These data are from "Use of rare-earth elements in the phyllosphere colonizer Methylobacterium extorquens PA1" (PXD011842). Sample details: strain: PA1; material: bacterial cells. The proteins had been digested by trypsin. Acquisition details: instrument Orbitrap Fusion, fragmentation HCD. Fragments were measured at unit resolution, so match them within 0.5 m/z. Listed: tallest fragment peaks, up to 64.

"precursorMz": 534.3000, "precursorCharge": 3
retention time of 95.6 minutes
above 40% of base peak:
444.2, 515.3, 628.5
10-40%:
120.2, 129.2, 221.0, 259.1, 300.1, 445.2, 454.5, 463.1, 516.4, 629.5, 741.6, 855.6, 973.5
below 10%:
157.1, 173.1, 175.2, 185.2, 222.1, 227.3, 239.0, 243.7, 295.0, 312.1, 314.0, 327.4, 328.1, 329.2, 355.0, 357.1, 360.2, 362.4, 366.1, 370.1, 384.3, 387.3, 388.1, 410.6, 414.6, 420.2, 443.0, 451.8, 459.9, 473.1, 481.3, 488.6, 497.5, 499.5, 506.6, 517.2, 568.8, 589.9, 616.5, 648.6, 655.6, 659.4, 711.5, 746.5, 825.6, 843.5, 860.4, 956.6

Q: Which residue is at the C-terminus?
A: The residue is arginine (R).

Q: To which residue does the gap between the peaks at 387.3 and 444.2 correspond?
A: It works out to 56.9, which fits glycine (G) (residue mass 57.0).

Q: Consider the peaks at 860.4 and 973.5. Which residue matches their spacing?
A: The spacing comes out at 113.1. That corresponds to leucine or isoleucine (L/I), residue mass 113.1.

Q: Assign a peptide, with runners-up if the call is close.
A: SGNMSLGVNLLAGLVR (99%)

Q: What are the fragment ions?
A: 157.1 is y1-H2O | 175.2 is y1 | 259.1 is b3 | 387.3 is y3 | 444.2 is y4 | 445.2 is y4 isotope | 506.6 is y10++ | 515.3 is y5 | 516.4 is y5 isotope | 628.5 is y6 | 629.5 is y6 isotope | 741.6 is y7 | 746.5 is b8 | 855.6 is y8 | 860.4 is b9 | 973.5 is b10